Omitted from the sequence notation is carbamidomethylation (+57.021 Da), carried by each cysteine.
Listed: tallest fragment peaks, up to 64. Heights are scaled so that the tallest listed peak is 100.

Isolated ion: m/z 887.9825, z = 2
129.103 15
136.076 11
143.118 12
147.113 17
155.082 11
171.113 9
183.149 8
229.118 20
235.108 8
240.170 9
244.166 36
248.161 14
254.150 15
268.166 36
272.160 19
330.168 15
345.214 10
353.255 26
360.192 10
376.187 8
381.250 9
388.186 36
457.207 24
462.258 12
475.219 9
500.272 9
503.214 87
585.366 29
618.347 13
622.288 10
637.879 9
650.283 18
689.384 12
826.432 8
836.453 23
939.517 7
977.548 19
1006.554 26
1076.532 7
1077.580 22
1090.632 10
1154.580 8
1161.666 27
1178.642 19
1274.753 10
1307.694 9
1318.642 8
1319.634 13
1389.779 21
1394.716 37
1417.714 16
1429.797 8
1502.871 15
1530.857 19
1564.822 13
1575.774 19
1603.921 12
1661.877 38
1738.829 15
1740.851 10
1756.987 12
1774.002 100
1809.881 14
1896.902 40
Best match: LPGISETAGIFAGVDVTK
Match probability: 0.99
Molecular formula: C80H131N19O26; Calculated monoisotopic mass: 1773.9513 Da; Precursor mass error: -0.5 ppm; Bonds covered: 14 of 17; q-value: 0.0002; Observed mass: 1773.950 Da; Order taken from the database: T7-A8, G13-V14, D15-V16
Marked peaks: 147.113 -> y1; 248.161 -> y2; 462.258 -> y4; 618.347 -> y6; 689.384 -> y7; 836.453 -> y8; 1006.554 -> y10; 1178.642 -> y12; 1307.694 -> y13; 1394.716 -> y14; 1564.822 -> y16; 1661.877 -> y17; 268.166 -> b3; 381.250 -> b4; 826.432 -> b9; 939.517 -> b10; 129.103 -> y1-H2O; 183.149 -> a2; 240.170 -> a3; 353.255 -> a4; 330.168 -> internal-ISE

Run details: The sample originates from Verticillium dahliae JR2. Enzymatic digestion was performed using trypsin. The peptides were measured on Q Exactive HF. Peaks come from MaxQuant's processed lists, in which most multiply charged fragments are given as 1+.